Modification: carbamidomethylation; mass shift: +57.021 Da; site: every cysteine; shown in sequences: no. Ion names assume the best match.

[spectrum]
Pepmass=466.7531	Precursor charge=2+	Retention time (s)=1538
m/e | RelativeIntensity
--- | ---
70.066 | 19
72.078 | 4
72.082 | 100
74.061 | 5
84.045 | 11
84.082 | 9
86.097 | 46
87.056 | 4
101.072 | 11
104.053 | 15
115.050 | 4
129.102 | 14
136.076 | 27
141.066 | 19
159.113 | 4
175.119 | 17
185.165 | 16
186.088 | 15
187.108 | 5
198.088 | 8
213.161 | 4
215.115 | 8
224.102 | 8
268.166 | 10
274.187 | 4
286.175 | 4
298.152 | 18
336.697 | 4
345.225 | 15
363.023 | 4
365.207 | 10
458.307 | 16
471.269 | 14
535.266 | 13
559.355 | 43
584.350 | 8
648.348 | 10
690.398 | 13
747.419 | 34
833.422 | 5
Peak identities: 175.119 = y1 +R, 274.187 = y2 +V, 345.225 = y3 +A, 458.307 = y4 +L, 559.355 = y5 +T, 690.398 = y6 +M, 747.419 = y7 +G, 115.050 = b2 +GG, 186.088 = b3 +A, 336.697 = y6-H2O^2, 365.207 = y7-H2O^2, 87.056 = a2, 268.166 = internal TLA-H2O, 286.175 = internal TLA, 72.082 = imm. V, 74.061 = imm. T, 86.097 = imm. L/I, 104.053 = imm. M
Best hit: GGAGMTLAVR, 0.99
Mods: none; Monoisotopic mass: 931.4909 Da; Precursor mass error: +0.8 ppm; Cleavages seen: 8 of 9; Protein match: Bifunctional protein HldE (hldE, Q9A2C5); Location: 241-250; Measured neutral mass: 931.492 Da

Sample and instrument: organism=Caulobacter vibrioides. Sample conditions: strain: NA1000 derivative; material: cells; extract: anti-FLAG co-immunoprecipitation after formaldehyde crosslinking. Protease used: trypsin. MS/MS on Q Exactive Plus, fragmentation by HCD.